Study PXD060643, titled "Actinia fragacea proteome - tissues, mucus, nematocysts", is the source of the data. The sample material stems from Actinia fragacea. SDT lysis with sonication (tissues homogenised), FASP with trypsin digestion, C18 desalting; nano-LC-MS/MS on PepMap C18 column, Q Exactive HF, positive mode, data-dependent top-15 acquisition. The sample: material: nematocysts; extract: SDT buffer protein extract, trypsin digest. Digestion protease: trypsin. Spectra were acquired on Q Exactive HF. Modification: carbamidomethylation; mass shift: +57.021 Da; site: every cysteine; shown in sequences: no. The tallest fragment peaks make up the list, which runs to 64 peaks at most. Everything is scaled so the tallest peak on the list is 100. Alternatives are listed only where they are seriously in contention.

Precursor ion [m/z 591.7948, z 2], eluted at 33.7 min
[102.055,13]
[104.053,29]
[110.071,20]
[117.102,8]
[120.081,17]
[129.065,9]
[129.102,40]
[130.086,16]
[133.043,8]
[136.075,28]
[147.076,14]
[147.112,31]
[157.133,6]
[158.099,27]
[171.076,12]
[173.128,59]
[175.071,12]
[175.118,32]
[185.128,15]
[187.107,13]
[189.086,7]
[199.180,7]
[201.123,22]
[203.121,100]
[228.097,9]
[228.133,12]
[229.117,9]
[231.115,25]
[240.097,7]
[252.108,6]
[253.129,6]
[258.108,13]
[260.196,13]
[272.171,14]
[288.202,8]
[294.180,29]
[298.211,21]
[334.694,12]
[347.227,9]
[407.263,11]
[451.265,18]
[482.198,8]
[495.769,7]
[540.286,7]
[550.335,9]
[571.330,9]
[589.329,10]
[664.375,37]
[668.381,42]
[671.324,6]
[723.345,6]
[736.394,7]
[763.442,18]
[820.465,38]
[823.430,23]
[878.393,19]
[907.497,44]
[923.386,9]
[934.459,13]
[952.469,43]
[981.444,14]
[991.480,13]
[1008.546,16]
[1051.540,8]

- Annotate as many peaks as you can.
  147.112 y1+ | 260.196 y2+ | 347.227 y3+ | 589.329 y5+ | 736.394 y6+ | 823.430 y7+ | 952.469 y8+ | 1051.540 y9+ | 231.115 b2+ | 923.386 b8+ | 129.102 y1-H2O+ | 130.086 y1-NH3+ | 934.459 y8-H2O+ | 203.121 a2+ | 102.055 imm(E) | 104.053 imm(M) | 120.081 imm(F)

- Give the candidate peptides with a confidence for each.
  MVESFNQSLK 0.99

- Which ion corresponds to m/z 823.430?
  mz=823.430; ion=y7+; description=the last 7 residues (SFNQSLK), charge 1+

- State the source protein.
  Biogenesis of lysosome-related organelles complex 1 subunit 1 (LOC116298357, A0A6P8I271, Actinia tenebrosa), residues 80 to 89.

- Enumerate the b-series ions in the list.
  b2 and b8.

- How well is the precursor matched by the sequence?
  The m/z calculates to 591.7948, so the error is 0.0 ppm.